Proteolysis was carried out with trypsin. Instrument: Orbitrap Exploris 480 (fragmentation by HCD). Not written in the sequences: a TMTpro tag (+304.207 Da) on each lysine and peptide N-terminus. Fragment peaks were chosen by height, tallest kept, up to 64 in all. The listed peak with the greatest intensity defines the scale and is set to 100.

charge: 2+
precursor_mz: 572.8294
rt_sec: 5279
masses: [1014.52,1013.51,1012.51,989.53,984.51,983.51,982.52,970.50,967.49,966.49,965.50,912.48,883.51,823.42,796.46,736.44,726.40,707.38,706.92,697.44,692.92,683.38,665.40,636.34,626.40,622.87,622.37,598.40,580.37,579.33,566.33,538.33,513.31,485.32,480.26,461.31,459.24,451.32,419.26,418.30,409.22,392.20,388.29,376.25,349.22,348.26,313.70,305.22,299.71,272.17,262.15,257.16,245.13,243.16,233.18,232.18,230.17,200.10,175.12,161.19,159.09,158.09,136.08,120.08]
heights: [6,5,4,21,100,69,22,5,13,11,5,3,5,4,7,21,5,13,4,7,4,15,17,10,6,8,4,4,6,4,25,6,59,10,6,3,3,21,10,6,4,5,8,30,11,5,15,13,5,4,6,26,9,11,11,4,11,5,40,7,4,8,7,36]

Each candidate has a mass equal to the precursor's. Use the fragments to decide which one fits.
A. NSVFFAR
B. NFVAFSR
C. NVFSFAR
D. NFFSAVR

Option: B; peptide: NFVAFSR. Matched fragment ions of the b and y series: 3 for A, 11 for B, 5 for C and 5 for D.

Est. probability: 0.99
Ion assignments:
- 175.12: y1
- 262.15: y2
- 409.22: y3
- 480.26: y4
- 579.33: y5
- 726.40: y6
- 419.26: b1
- 566.33: b2
- 665.40: b3
- 736.44: b4
- 883.51: b5
- 158.09: y1-NH3
- 245.13: y2-NH3
- 392.20: y3-NH3
- 538.33: a2
- 120.08: immonium F
- 305.22: intact tag